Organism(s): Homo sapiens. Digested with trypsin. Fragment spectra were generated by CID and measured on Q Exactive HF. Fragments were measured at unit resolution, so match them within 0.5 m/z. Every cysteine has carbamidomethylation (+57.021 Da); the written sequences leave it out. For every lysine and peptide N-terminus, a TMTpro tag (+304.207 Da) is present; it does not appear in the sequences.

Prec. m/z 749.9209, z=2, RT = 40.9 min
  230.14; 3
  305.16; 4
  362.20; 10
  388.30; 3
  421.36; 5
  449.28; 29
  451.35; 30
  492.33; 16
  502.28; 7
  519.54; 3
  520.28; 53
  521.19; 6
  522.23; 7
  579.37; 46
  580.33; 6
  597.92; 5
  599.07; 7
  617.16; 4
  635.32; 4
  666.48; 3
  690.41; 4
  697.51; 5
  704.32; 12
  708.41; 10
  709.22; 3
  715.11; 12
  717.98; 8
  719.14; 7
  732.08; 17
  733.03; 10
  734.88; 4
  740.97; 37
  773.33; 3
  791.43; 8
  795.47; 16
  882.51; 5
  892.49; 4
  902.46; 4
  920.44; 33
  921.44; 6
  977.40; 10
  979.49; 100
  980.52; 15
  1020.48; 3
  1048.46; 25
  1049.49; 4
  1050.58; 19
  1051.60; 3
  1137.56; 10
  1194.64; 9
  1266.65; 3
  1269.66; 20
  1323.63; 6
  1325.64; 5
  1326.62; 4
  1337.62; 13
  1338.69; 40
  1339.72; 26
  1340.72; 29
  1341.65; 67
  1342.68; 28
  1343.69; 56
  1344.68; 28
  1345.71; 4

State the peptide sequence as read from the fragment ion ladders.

Precursor m/z 749.9209, charge 2+, neutral mass 1497.827 Da.

y series, reading in from the C-terminus, initial value water plus a proton (19.018):
y1 451.35: +432.33 = K(+304.21)
y2 522.23: +70.88 = A
y3 579.37: +57.14 = G
y4 708.41: +129.04 = E
y5 795.47: +87.06 = S
y6 882.51: +87.04 = S
y7 979.49: +96.98 = P
y8 1050.58: +71.09 = A
y9 1137.56: +86.98 = S
The gap from the last y ion to the whole peptide (MH+) is 361.27, which corresponds to G with the terminal +304.21

b ions read from the N-terminal end; the starting point is a proton (1.007):
b1 362.20: +361.19 = G with the terminal +304.21
b2 449.28: +87.08 = S
b3 520.28: +71.00 = A
b5 704.32: +184.04 = a gap (could be A + L/I, or P + S, in either order)
b6 791.43: +87.11 = S
b7 920.44: +129.01 = E
b8 977.40: +56.96 = G
b9 1048.46: +71.06 = A
Interval from the last b ion to the full peptide (MH+ less H2O): 432.36 = K(+304.21)

With a calculated mass of 1497.828 Da, GSAPSSEGAK is the matched peptide.

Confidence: high
Peak labels: y1 = 451.35 | y2 = 522.23 | y3 = 579.37 | y4 = 708.41 | y5 = 795.47 | y6 = 882.51 | y7 = 979.49 | y8 = 1050.58 | y9 = 1137.56 | b1 = 362.20 | b2 = 449.28 | b3 = 520.28 | b5 = 704.32 | b6 = 791.43 | b7 = 920.44 | b8 = 977.40 | b9 = 1048.46 | y4-H2O = 690.41 | b3-H2O = 502.28 | b6-H2O = 773.33 | b7-H2O = 902.46 | a2 = 421.36 | a3 = 492.33 | a7 = 892.49 | a9 = 1020.48 | precursor-H2O++ = 740.97 | b3 M+1 = 521.19 | y3 M+1 = 580.33 | y4 M+1 = 709.22 | b7 M+1 = 921.44 | y7 M+1 = 980.52 | b9 M+1 = 1049.49 | y8 M+1 = 1051.60